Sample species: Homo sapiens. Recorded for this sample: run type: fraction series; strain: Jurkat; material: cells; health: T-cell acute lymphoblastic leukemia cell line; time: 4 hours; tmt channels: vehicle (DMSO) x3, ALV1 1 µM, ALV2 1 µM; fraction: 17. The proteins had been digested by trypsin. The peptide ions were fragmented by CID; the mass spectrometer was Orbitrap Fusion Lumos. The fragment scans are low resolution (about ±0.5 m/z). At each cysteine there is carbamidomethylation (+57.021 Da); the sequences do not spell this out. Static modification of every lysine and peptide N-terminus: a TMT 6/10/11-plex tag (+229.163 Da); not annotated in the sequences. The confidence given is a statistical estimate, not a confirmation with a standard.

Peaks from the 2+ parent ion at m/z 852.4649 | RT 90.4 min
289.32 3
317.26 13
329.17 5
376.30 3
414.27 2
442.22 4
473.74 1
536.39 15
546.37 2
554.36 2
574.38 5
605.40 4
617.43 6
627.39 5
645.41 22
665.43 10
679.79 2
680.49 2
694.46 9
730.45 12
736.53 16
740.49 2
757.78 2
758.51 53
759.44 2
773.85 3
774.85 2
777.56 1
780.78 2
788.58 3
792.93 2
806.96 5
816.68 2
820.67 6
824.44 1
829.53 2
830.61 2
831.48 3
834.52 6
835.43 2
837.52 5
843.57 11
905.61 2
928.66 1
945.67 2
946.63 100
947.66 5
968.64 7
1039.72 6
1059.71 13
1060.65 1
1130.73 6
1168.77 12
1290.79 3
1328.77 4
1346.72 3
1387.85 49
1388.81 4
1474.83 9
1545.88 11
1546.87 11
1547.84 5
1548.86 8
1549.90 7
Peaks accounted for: {"y1": 376.30, "y2": 536.39, "y3": 665.43, "y4": 736.53, "y6": 946.63, "y7": 1059.71, "y8": 1130.73, "y9": 1290.79, "y10": 1387.85, "y10++": 694.46, "b1": 317.26, "b3": 574.38, "b4": 645.41, "b5": 758.51, "b7": 968.64, "b8": 1039.72, "b9": 1168.77, "b10": 1328.77, "y5-H2O": 831.48, "b4-H2O": 627.39, "b5-H2O": 740.49, "b6-H2O": 837.52, "a1": 289.32, "a3": 546.37, "a4": 617.43, "a5": 730.45, "prec-H2O++": 843.57, "b5 13C": 759.44, "y6 13C": 947.66, "y7 13C": 1060.65, "y10 13C": 1388.81}
Best match: SPCALPLAECK
Match probability: 0.99
Modified residues: only the fixed ones
Calculated monoisotopic mass: 1702.9152 Da
Explained intensity: 77%
Cleavages seen: 9 of 10
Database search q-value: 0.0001
Protein: Phosphatidylinositol-3,5-bisphosphate 3-phosphatase MTMR3 (MTMR3, Q13615)
Position in protein: 913-923
Taxon: Homo sapiens
Order taken from the database: P6-L7